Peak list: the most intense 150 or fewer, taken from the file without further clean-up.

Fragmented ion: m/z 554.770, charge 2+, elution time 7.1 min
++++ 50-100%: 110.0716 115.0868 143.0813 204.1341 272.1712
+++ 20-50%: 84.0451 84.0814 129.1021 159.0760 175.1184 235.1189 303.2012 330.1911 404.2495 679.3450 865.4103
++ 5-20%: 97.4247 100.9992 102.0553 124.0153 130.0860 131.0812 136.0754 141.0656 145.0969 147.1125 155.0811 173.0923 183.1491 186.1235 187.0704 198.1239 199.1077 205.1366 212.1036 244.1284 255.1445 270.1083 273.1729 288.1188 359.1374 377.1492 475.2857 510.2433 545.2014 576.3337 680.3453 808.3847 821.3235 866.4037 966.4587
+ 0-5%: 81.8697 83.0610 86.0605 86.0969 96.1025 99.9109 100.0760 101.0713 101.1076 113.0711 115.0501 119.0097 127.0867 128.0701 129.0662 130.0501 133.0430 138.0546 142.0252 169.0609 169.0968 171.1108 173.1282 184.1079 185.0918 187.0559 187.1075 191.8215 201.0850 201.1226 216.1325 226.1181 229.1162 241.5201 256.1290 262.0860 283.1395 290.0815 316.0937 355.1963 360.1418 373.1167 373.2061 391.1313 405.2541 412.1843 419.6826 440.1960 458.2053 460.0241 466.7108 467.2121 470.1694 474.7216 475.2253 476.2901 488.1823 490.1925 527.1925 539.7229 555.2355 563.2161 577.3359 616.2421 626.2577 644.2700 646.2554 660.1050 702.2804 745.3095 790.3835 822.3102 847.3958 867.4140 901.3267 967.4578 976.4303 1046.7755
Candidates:
1. AATGECTATVGK (confidence 0.99)
Mods: none; Intensity explained: 48%; Bonds covered: 10 of 11; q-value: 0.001; Protein: Kininogen-1 (KNG1, P01042); Residues: 102-113; Measured neutral mass: 1107.525 Da; Stretches of unproven order: none
Peak identities: y1+ at 147.1125, y2+ at 204.1341, y3+ at 303.2012, y4+ at 404.2495, y5+ at 475.2857, y6+ at 576.3337, y7+ at 679.3450, y8+ at 808.3847, y9+ at 865.4103, y10+ at 966.4587, b2+ at 143.0813, b3+ at 244.1284, y1-H2O+ at 129.1021, y1-NH3+ at 130.0860, y2-H2O+ at 186.1235, y2-NH3+ at 187.1075, y9-H2O+ at 847.3958, y10-H2O++ at 474.7216, y11-H2O++ at 510.2433, b3-H2O+ at 226.1181, b4-H2O+ at 283.1395, b5-H2O+ at 412.1843, b7-H2O+ at 616.2421, a2+ at 115.0868, a3+ at 216.1325, int. TGE-H2O at 270.1083, int. TGE at 288.1188, int. GEC at 290.0815, int. TATV at 373.2061, int. CTAT at 377.1492, immonium E-H2O at 84.0451, immonium K-NH3 at 84.0814, immonium K at 101.1076, immonium E at 102.0553, y2+ iso1 at 205.1366, y4+ iso1 at 405.2541, y10-H2O++ iso1 at 475.2253, y5+ iso1 at 476.2901, y6+ iso1 at 577.3359, y7+ iso1 at 680.3453, y10+ iso1 at 967.4578

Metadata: The sample was obtained from Homo sapiens. The enzyme used for digestion was trypsin. MS2 spectra: HCD, acquired on Q Exactive.